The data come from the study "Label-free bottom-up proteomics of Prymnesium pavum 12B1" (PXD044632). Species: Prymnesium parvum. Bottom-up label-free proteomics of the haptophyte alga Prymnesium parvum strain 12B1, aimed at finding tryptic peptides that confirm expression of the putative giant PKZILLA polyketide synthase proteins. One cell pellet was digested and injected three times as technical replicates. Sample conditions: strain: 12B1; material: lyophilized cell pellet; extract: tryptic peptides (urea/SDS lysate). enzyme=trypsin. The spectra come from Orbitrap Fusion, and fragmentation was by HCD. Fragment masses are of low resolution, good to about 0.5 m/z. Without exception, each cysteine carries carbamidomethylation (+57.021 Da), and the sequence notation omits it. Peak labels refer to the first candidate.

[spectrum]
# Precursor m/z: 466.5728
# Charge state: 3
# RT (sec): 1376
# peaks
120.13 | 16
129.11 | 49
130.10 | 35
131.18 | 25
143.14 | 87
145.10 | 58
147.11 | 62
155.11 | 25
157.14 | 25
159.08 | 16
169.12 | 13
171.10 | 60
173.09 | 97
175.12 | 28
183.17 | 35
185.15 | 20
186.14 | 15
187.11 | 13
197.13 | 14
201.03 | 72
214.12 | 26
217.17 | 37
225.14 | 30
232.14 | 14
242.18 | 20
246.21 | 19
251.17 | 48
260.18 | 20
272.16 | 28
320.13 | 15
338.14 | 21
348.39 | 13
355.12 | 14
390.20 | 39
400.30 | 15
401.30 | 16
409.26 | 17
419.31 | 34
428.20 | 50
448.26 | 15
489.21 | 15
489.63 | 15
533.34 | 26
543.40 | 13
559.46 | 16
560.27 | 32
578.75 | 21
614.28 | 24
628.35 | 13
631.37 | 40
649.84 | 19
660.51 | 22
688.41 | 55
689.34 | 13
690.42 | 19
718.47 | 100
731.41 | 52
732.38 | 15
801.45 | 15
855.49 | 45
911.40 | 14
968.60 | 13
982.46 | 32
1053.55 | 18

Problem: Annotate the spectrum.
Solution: [(145.10, "b2"), (157.14, "y1-H2O"), (175.12, "y1"), (214.12, "b3-H2O"), (232.14, "b3"), (272.16, "y2-NH3 or b6 2+"), (390.20, "y3"), (428.20, "y8 2+"), (489.21, "y4"), (533.34, "y10 2+"), (543.40, "b6 or y5-NH3"), (560.27, "y5"), (631.37, "y6"), (718.47, "y7"), (855.49, "y8"), (968.60, "y9")]

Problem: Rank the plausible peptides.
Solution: SGSTPLHSAAVTNR
Estimated probability: 0.99

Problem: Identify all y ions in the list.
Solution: y1, y3, y4, y5, y6, y7, y8, y9 and y10.

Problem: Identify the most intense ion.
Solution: At m/z 718.47: y7, corresponding to the last 7 residues (SAAVTNR), charge 1+.

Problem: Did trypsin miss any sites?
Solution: Missed sites: 0.

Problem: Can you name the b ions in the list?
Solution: b2 and b3.